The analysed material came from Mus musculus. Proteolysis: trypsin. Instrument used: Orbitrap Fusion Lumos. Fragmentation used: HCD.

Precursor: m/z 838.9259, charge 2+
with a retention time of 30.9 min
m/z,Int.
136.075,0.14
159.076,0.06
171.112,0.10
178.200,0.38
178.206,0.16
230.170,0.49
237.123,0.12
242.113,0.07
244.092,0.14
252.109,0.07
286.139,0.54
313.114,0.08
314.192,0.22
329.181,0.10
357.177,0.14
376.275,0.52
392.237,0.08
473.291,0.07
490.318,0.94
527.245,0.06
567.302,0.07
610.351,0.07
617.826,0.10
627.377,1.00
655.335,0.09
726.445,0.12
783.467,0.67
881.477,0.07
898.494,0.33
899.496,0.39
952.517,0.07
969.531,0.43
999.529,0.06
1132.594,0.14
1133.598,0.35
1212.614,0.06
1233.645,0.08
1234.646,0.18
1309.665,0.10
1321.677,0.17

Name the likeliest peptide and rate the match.
1. LGDASTYADGVHNK[+229.1629] | 99%

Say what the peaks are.
imm(Y) (136.075), int. AS (159.076), b2+ (171.112), tag ion (230.170), int. GDA (244.092), int. HN (252.109), b3+ (286.139), a4+ (329.181), b4+ (357.177), y1+ (376.275), y2-NH3+ (473.291), y2+ (490.318), b6-H2O+ (527.245), y3-NH3+ (610.351), y3+ (627.377), y4+ (726.445), y5+ (783.467), y6+ (898.494), y7+ (969.531), y8+ (1132.594), y9+ (1233.645)

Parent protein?
Apolipoprotein A-IV (Apoa4, P06728), residues 66 to 79.

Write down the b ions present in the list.
b2, b3 and b4.

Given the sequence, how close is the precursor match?
theoretical_mz=838.9257; error=+0.2 ppm.